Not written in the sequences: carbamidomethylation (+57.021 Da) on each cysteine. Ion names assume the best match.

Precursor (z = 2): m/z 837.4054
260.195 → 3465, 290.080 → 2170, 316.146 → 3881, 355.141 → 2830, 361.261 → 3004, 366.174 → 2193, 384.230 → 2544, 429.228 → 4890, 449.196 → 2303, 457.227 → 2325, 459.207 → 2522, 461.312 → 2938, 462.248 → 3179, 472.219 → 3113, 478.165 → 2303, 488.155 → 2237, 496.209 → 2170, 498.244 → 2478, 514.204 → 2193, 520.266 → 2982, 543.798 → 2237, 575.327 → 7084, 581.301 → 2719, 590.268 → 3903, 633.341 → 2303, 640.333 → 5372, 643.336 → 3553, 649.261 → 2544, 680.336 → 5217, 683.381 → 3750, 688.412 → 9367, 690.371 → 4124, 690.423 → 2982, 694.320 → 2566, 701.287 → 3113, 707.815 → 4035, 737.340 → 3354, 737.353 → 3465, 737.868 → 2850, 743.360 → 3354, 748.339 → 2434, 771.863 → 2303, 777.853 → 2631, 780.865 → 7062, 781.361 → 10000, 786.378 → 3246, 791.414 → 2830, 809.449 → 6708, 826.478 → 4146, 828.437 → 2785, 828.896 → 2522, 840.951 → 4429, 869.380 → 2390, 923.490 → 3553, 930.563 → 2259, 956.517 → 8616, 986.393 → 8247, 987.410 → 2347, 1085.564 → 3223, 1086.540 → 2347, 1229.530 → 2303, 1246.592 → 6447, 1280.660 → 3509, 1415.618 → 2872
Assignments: 260.195 = y2, 575.327 = y5, 688.412 = y6, 956.517 = y8, 1085.564 = y9, 737.353 = y12^2, 780.865 = y13^2, 316.146 = b3, 429.228 = b4, 986.393 = b8, 707.815 = b12^2, 771.863 = y13-H2O^2, 828.896 = prec-NH3^2, 366.174 = internal-HID, 781.361 = y13^2+i
Top hit: ISDLCEMHIDTVLK, probability 99%
Mods: only the fixed ones
Chemical formula: C71H120N18O24S2
Precursor error: -12.1 ppm
Order not fixed by the main ion series: M7-H8, D10-V12, L13-K14

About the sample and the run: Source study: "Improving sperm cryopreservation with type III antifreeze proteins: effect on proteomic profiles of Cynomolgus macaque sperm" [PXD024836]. Experimental condition: organism: Macaca fascicularis; material: sperm. Peptides were generated by digestion with trypsin. The instrument used was timsTOF Pro.